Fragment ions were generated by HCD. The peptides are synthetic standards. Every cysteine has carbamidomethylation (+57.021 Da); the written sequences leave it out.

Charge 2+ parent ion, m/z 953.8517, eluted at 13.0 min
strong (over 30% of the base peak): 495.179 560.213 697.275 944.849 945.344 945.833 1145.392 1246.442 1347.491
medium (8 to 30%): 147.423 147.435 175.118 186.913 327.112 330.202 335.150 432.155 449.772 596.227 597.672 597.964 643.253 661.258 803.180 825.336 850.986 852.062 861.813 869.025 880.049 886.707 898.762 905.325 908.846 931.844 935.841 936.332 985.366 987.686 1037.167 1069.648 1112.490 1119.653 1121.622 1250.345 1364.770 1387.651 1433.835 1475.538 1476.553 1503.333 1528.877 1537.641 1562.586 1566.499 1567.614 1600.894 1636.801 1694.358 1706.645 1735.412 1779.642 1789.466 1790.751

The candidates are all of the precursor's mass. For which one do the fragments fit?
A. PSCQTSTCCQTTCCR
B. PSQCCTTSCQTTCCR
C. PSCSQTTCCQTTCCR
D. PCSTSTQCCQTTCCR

C

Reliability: 0.99
Peak annotations: y1 = 175.118, b3-H2O = 327.112, y2 = 335.150, b4 = 432.155, y3 = 495.179, b5 = 560.213, y4 = 596.227, b6-H2O = 643.253, b6 = 661.258, y5 = 697.275, y6 = 825.336, y13^2 = 861.813, y14^2 = 905.325, precursor-H2O^2 = 944.849, precursor-NH3^2 = 945.344, y7 = 985.366, y8 = 1145.392, y9 = 1246.442, y10 = 1347.491, y11 = 1475.538, y11 13C = 1476.553, y12 = 1562.586